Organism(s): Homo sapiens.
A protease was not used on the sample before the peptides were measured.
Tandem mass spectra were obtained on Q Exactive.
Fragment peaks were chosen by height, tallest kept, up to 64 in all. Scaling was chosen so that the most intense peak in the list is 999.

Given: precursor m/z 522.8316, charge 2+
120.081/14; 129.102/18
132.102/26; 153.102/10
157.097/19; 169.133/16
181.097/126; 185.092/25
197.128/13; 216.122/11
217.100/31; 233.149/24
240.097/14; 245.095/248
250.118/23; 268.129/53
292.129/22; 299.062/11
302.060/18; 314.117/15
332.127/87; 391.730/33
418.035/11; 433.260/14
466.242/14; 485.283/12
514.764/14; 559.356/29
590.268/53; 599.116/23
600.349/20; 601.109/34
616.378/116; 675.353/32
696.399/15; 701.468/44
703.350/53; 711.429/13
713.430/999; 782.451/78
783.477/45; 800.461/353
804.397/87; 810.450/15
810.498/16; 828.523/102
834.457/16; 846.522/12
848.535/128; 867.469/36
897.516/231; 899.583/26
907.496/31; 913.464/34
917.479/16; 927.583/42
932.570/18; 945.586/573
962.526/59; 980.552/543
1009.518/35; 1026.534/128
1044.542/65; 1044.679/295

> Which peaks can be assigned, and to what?
m/z 120.081: F immonium
m/z 169.133: a2+
m/z 197.128: b2+
m/z 701.468: y6+
m/z 810.498: b7-H2O+
m/z 828.523: b7+
m/z 848.535: y7+
m/z 899.583: a8+
m/z 927.583: b8+
m/z 945.586: y8+

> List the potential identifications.
VPFKRLSVV
Chance of being right: 0.99
Other candidates: none found
Likely interfering peptide: M(ox)PSPGGRITL (2+), giving y1+ 132.102, y2+ 233.149, b2+ 245.095, b3+ 332.127, y5+ 559.356, y6+ 616.378, y7+ 713.430, y8+ 800.461, y9+ 897.516